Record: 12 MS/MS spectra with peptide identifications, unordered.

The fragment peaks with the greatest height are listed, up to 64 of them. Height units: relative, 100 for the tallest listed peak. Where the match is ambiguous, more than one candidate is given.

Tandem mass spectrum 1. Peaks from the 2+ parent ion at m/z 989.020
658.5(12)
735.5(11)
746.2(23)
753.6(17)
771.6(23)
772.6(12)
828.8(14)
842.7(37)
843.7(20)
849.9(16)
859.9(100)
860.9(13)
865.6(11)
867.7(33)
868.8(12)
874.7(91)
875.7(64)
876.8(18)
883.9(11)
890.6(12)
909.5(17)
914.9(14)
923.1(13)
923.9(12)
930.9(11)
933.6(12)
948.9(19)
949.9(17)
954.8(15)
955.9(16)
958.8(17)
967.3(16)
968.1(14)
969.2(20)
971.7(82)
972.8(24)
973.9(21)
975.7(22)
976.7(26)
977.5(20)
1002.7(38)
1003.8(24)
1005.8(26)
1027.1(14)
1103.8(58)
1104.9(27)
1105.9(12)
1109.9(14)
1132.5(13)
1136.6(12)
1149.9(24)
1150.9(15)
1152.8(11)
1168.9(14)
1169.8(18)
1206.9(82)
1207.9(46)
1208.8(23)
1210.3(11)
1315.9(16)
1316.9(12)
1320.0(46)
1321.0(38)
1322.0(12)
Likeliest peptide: VC[+57.0215]PTTVLGFQPGEAFVVR
Probability correct: 90%
Close rivals: none
Bond coverage: 6 of 17
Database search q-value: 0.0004
Peak labels:
658.5 b6
753.6 b7-18
771.6 b7
772.6 b7+i
828.8 b8
859.9 y16^2
874.7 y8
875.7 y8+i
975.7 b9
1002.7 y9
1003.8 y9+i
1103.8 b10
1104.9 b10+i
1149.9 y10
1150.9 y10+i
1206.9 y11
1207.9 y11+i
1320.0 y12
1321.0 y12+i

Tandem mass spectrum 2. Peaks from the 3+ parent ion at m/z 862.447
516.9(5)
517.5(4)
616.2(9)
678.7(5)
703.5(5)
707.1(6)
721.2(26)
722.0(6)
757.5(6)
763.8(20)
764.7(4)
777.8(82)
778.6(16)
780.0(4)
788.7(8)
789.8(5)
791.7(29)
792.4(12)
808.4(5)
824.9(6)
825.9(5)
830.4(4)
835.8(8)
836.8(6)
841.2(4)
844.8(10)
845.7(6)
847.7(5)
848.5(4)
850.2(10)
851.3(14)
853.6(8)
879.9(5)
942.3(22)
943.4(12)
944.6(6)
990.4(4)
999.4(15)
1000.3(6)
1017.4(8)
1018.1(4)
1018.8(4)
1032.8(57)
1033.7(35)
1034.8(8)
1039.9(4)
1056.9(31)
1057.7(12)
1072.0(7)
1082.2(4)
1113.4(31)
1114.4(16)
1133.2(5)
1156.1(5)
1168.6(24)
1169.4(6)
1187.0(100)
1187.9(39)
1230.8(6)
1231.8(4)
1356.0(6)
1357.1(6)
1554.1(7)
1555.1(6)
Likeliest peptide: IHAWVQEHGGDPLIPFSGVLEQR
Probability correct: 90%
Close rivals: none
Bond coverage: 4 of 22
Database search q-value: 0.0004
Peak labels:
516.9 y9^2
616.2 b11^2
678.7 y12^2
721.2 b13^2
777.8 b14^2
1032.8 y9
1033.7 y9+i
1168.6 y21^2
1230.8 b11
1231.8 b11+i

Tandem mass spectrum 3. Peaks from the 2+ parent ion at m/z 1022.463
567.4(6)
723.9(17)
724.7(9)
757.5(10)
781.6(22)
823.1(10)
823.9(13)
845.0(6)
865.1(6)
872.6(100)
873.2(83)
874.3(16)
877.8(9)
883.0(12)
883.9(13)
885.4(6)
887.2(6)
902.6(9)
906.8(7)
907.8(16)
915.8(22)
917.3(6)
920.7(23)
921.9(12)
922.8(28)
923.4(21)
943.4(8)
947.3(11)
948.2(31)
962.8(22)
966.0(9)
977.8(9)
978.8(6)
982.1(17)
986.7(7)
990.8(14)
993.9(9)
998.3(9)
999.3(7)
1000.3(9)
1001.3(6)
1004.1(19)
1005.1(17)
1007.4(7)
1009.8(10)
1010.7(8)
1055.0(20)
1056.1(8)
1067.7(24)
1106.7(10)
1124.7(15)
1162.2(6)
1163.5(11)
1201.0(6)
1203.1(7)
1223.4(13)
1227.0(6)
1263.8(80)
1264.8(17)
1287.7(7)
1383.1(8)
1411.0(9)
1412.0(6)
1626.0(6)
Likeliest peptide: DVGFSQM[+15.9949]PVFYDGQFYK
Probability correct: 99%
Close rivals: none
Bond coverage: 8 of 16
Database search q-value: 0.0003
Peak labels:
567.4 y4-18
757.5 y6
781.6 b7
887.2 y14^2
902.6 y7-18
906.8 y15-18^2
915.8 y15^2
920.7 y7
921.9 y7+i
1067.7 y8
1106.7 b10-18
1124.7 b10
1263.8 y10
1264.8 y10+i
1287.7 b11
1411.0 y11
1412.0 y11+i
1626.0 y13

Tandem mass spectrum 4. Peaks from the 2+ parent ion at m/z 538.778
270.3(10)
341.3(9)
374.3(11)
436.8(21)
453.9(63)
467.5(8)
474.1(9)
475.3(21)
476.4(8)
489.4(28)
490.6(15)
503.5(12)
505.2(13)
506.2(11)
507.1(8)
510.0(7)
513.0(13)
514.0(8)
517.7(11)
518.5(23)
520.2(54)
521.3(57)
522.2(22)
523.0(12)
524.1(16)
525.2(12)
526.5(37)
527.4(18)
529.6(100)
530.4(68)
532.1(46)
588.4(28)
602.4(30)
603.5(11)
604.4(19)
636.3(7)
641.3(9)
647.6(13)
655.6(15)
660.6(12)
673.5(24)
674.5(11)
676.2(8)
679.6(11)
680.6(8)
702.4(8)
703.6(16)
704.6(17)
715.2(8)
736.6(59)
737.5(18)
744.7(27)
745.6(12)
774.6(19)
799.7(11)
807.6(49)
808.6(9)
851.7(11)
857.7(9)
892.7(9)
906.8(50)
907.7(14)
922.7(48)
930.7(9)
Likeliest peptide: GFQAALDAGAR
Probability correct: 99%
Close rivals: none
Bond coverage: 6 of 10
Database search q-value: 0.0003
Peak labels:
374.3 y4
475.3 b5
476.4 b5+i
489.4 y5
529.6 precursor-18^2
588.4 b6
602.4 y6
603.5 y6+i
673.5 y7
674.5 y7+i
703.6 b7
744.7 y8
745.6 y8+i
774.6 b8

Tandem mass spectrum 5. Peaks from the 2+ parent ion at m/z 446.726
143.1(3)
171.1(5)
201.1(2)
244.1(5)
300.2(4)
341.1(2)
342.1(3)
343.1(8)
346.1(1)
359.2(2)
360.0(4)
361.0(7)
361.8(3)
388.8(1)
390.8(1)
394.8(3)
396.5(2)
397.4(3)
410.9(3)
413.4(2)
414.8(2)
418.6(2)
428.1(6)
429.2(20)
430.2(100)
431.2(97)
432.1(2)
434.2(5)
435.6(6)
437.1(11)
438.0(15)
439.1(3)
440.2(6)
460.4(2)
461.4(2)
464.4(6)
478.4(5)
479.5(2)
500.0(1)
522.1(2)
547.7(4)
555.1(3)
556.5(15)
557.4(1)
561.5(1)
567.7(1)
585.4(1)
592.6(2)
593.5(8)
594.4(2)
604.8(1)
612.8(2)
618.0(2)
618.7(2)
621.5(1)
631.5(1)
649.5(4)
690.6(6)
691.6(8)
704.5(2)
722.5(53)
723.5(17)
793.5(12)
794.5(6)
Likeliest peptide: VAEEGYPK
Probability correct: 95%
Close rivals: none
Bond coverage: 5 of 7
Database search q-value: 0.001
Peak labels:
171.1 b2
300.2 b3
397.4 y7^2
429.2 b4
438.0 precursor-18^2
464.4 y4
593.5 y5
594.4 y5+i
649.5 b6
704.5 y6-18
722.5 y6
723.5 y6+i
793.5 y7
794.5 y7+i

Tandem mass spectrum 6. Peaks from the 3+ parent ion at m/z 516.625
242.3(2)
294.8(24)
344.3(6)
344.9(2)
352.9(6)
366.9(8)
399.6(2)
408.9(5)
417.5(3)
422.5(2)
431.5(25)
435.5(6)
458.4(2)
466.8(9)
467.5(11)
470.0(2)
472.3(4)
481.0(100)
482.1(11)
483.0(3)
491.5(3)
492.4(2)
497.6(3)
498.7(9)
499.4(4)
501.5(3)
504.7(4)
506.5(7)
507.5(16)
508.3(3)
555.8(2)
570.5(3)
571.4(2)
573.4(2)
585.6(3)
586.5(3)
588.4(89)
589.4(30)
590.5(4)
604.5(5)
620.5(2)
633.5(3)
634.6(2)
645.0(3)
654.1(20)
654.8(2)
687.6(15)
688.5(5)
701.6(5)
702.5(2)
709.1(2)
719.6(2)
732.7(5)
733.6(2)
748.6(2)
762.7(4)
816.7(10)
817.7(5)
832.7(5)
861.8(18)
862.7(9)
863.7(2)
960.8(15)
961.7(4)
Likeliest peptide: LKVPFFEVPTGWK
Probability correct: 99%
Close rivals: none
Bond coverage: 8 of 12
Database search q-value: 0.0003
Peak labels:
294.8 y5^2
366.9 b6^2
408.9 y7^2
431.5 b7^2
481.0 b8^2
491.5 y4
570.5 y5-18
585.6 b5
588.4 y5
589.4 y5+i
604.5 y10^2
654.1 y11^2
687.6 y6
688.5 y6+i
701.6 b12^2
732.7 b6
733.6 b6+i
816.7 y7
817.7 y7+i
861.8 b7
862.7 b7+i
960.8 b8
961.7 b8+i

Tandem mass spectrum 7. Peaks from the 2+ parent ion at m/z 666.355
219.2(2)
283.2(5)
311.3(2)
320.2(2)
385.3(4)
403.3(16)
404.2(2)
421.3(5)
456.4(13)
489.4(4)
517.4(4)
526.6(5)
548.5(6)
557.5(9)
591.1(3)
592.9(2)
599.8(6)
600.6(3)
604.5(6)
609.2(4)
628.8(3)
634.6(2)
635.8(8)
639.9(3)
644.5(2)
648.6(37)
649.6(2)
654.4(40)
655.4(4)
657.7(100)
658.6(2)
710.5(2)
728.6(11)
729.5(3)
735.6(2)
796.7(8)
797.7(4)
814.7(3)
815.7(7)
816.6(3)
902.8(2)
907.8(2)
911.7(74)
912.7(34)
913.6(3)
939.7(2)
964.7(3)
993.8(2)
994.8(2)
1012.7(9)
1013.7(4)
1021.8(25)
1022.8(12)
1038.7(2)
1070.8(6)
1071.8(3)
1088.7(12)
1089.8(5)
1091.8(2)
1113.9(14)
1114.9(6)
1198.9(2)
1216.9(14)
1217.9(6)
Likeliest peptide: FATTPPLSSWKP
Probability correct: 99%
Close rivals: none
Bond coverage: 8 of 11
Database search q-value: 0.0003
Peak labels:
219.2 b2
320.2 b3
403.3 b4-18
404.2 b4-18+i
421.3 b4
456.4 y8^2
517.4 y4
557.5 y10^2
604.5 y5
657.7 precursor-18^2
710.5 b7-18
728.6 b7
729.5 b7+i
796.7 y7-18
814.7 y7
815.7 b8
816.6 b8+i
911.7 y8
912.7 y8+i
1012.7 y9
1013.7 y9+i
1070.8 b10-18
1071.8 b10-18+i
1088.7 b10
1089.8 b10+i
1113.9 y10
1114.9 y10+i
1198.9 b11-18
1216.9 b11
1217.9 b11+i

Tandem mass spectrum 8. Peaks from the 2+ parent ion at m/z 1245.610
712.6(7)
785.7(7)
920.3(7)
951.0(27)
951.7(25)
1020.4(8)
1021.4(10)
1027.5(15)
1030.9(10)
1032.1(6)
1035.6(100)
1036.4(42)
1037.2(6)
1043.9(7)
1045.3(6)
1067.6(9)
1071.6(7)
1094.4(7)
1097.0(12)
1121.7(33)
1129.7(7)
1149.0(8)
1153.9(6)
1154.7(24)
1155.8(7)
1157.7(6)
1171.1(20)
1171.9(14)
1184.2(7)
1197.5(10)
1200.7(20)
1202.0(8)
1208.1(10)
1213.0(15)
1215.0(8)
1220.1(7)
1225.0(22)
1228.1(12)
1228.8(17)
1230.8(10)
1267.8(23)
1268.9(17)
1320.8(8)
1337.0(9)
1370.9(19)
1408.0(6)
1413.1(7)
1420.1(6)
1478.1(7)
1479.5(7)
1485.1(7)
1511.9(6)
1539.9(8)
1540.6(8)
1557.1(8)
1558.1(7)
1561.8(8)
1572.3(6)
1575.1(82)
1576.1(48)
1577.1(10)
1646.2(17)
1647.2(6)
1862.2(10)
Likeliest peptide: LWSIETDAPPILSSTNASGSNSSR
Probability correct: 90%
Close rivals: none
Bond coverage: 7 of 23
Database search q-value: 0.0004
Peak labels:
712.6 b6-18
1043.9 y21-18^2
1067.6 y11
1154.7 y12
1155.8 y12+i
1267.8 y13
1268.9 y13+i
1337.0 b12
1478.1 y15
1557.1 y16-18
1575.1 y16
1576.1 y16+i
1646.2 y17
1647.2 y17+i
1862.2 y19

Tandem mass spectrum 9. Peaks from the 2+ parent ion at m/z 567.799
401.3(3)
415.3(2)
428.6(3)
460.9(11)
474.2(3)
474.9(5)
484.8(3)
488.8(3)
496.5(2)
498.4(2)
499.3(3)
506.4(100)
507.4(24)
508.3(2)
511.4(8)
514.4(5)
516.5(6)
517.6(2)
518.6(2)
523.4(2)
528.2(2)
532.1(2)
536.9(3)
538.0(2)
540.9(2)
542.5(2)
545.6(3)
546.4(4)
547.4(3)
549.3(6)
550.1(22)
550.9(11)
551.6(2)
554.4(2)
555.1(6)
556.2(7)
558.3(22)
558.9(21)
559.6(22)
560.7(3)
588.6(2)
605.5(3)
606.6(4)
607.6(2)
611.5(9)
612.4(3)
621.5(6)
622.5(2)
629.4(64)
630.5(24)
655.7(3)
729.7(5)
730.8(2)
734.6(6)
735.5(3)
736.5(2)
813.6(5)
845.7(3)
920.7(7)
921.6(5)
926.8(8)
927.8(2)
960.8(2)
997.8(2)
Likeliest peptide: ITGELDPPHR
Probability correct: 99%
Close rivals: none
Bond coverage: 6 of 9
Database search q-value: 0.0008
Peak labels:
401.3 b4
460.9 y8^2
496.5 b5-18
506.4 y4
507.4 y4+i
511.4 y9^2
514.4 b5
558.9 precursor-18^2
611.5 b6-18
612.4 b6-18+i
621.5 y5
622.5 y5+i
629.4 b6
630.5 b6+i
734.6 y6
735.5 y6+i
920.7 y8
921.6 y8+i
960.8 b9

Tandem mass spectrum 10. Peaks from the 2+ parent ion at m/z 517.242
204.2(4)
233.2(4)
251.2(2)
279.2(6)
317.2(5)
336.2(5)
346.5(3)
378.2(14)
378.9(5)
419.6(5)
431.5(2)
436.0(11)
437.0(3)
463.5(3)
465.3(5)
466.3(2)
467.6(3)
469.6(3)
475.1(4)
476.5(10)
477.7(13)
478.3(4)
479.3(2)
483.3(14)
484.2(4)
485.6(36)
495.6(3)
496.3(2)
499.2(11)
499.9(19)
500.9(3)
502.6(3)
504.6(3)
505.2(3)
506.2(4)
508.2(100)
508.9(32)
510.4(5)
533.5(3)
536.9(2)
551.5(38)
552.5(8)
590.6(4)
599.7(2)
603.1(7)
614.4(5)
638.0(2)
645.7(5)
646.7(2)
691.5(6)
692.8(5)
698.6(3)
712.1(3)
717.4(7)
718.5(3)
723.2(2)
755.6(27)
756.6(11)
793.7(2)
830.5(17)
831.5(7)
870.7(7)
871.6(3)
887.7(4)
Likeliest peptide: YDGM[+15.9949]PHLGK
Probability correct: 99%
Close rivals: none
Bond coverage: 6 of 8
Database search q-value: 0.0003
Peak labels:
204.2 y2
251.2 a2
279.2 b2
317.2 y3
336.2 b3
378.2 y7^2
436.0 y8^2
465.3 b4-18
483.3 b4
484.2 b4+i
508.2 precursor-18^2
533.5 y5-18
551.5 y5
552.5 y5+i
717.4 b6
718.5 b6+i
755.6 y7
756.6 y7+i
830.5 b7
831.5 b7+i

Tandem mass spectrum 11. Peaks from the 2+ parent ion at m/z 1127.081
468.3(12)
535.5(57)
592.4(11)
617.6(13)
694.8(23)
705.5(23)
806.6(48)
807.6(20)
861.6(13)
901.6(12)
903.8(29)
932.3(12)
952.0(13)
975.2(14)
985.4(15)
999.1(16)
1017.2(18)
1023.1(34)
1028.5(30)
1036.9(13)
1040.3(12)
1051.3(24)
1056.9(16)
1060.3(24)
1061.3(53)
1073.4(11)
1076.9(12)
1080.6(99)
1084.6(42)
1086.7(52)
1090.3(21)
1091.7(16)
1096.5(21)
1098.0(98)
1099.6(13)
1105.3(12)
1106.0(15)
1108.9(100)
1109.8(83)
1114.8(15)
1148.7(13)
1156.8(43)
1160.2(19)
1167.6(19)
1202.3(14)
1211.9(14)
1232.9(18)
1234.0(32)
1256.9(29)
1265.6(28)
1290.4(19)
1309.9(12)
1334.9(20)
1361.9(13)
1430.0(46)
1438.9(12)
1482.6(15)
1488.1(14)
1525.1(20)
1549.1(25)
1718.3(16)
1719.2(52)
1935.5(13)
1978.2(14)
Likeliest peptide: [+42.0106]-AELLLFEDIFTITGIDTDGK
Probability correct: 90%
Close rivals: none
Bond coverage: 7 of 19
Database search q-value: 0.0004
Peak labels:
535.5 y5
705.5 y7
806.6 y8
807.6 y8+i
901.6 y9-18
1086.7 b9
1167.6 y11
1234.0 b10
1334.9 b11
1430.0 b12-18
1525.1 y14
1549.1 b13
1719.2 b15

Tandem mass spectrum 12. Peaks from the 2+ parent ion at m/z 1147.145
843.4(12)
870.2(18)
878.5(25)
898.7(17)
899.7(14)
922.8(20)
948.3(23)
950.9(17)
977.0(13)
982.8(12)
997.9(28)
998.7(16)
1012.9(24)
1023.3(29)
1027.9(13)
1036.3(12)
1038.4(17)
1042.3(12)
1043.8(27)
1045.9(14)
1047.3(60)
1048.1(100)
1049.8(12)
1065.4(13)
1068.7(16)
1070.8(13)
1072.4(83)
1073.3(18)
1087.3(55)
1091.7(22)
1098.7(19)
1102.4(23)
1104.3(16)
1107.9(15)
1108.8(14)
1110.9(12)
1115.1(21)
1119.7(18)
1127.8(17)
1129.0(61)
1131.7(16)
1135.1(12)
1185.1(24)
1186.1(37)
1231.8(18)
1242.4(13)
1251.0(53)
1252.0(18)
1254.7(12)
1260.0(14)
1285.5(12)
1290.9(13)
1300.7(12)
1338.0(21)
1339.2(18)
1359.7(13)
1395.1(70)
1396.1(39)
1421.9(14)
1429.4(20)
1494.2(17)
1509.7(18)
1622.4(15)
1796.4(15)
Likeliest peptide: GEVIVSSGAVGSPQLLQLSGIGPK
Probability correct: 90%
Close rivals: none
Bond coverage: 6 of 23
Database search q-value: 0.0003
Peak labels:
898.7 y19^2
948.3 y20^2
1043.8 b12
1251.0 y12
1252.0 y12+i
1338.0 y13
1339.2 y13+i
1395.1 y14
1396.1 y14+i
1494.2 y15
1796.4 y19

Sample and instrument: Source organism: Selaginella moellendorffii. Experimental condition: run type: fraction series; material: green tissue; extract: native protein extract, size exclusion chromatography; fraction: SEC fraction 30. Enzyme used for proteolysis: trypsin. Data were collected on Orbitrap Fusion Lumos. Fragment m/z values are accurate only to about 0.5.